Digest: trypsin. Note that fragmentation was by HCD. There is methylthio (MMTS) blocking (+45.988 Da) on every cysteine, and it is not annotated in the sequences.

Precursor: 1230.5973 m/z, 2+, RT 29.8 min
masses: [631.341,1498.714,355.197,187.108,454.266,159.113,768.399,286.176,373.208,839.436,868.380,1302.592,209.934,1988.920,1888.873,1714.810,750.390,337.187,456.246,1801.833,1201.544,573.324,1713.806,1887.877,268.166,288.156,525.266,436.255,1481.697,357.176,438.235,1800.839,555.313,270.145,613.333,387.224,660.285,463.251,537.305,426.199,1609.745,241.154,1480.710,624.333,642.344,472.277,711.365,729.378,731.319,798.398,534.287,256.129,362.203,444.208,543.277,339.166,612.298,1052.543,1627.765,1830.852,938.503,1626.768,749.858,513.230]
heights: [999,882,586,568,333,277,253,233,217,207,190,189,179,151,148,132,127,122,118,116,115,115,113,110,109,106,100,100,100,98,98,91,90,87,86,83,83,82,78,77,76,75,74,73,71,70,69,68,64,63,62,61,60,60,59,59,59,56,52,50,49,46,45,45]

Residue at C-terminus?
Lysine, i.e. K.

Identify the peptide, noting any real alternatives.
1) SVVSVTSSSQPVTCNVAHPATNTK: 0.99

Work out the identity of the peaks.
631.341 y6, 1498.714 y14, 355.197 b4-H2O, 187.108 b2, 454.266 b5-H2O, 159.113 a2, 768.399 y7, 286.176 b3, 373.208 b4, 839.436 y8, 1302.592 y12, 1988.920 y19, 1888.873 y18+i, 1714.810 y16+i, 750.390 y7-H2O, 1801.833 y17+i, 1201.544 y11, 573.324 b6, 1713.806 y16, 1887.877 y18, 268.166 b3-H2O, 288.156 internal SVT, 1481.697 y14-NH3, 1800.839 y17, 555.313 b6-H2O, 270.145 internal PAT, 613.333 y6-H2O, 387.224 internal VSVT, 660.285 internal PVTCNV, 463.251 y4, 1609.745 y15-NH3, 1480.710 y14-H2O, 642.344 b7-H2O, 472.277 b5, 729.378 b8-H2O, 534.287 y5, 362.203 y3, 1052.543 y10, 1627.765 y15+i, 938.503 y9, 1626.768 y15, 749.858 y14^2